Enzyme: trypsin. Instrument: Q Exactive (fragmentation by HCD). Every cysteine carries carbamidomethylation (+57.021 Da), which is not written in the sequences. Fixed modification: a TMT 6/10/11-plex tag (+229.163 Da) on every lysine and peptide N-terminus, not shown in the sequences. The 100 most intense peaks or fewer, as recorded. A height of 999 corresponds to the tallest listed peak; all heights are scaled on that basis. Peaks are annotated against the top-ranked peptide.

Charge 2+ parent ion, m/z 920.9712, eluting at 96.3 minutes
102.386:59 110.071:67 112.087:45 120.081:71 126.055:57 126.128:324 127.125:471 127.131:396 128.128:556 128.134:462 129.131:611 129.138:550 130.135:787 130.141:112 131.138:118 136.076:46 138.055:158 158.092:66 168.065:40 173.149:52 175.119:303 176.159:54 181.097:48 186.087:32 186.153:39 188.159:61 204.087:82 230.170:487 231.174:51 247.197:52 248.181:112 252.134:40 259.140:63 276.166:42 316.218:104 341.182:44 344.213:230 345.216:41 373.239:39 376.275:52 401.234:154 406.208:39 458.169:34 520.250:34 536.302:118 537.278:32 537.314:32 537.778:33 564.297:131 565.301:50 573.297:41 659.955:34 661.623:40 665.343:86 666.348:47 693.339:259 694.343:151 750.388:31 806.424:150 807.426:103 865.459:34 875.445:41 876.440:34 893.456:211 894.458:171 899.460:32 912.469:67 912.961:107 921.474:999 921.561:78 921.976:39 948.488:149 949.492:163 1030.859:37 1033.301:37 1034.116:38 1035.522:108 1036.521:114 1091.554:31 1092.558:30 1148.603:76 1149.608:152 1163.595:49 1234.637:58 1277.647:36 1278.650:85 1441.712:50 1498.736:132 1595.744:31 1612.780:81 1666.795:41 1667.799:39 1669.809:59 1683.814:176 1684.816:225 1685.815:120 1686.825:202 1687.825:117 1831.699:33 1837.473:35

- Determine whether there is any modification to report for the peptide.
  No reportable modification.

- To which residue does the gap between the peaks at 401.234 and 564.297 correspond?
  Observed difference: 163.063. Matching residue: tyrosine (Y). Residue mass: 163.063.

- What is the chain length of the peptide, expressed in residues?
  15 residues long.

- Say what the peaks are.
  112.087 imm. R-NH3 | 120.081 imm. F | 126.128 tag reporter | 127.125 tag reporter | 127.131 tag reporter | 128.128 tag reporter | 128.134 tag reporter | 129.131 tag reporter | 129.138 tag reporter | 130.135 tag reporter | 130.141 tag reporter | 131.138 tag reporter | 136.076 imm. Y | 158.092 y1-NH3 | 175.119 y1 | 230.170 tag ion | 231.174 tag ion isotope | 259.140 y2-NH3 | 276.166 y2 | 316.218 a1 | 341.182 int(PTAA) | 344.213 b1 | 345.216 b1 isotope | 373.239 a2 | 401.234 b2 | 406.208 y3-NH3 | 520.250 y4-NH3 | 536.302 a3 | 537.278 y4 | 564.297 b3 | 565.301 b3 isotope | 665.343 a4 | 666.348 a4 isotope | 693.339 b4 | 694.343 b4 isotope | 750.388 y7 | 806.424 b5 | 807.426 b5 isotope | 865.459 a6 | 875.445 b6-H2O | 876.440 b6-H2O isotope | 893.456 b6 | 894.458 b6 isotope | 948.488 y9 | 949.492 y9 isotope | 1035.522 y10 | 1036.521 y10 isotope | 1091.554 b8 | 1092.558 b8 isotope | 1148.603 y11 | 1277.647 y12

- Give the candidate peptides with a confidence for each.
  NGYELSPTAAANFTR [0.99]

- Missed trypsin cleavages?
  Count: 0.

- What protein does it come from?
  Proteasome subunit beta type-2 (Psmb2, Q9R1P3), residues 71 to 85.

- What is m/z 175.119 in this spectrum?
  The identity of the m/z 175.119 peak is y1: the last residue (R), charge 1+.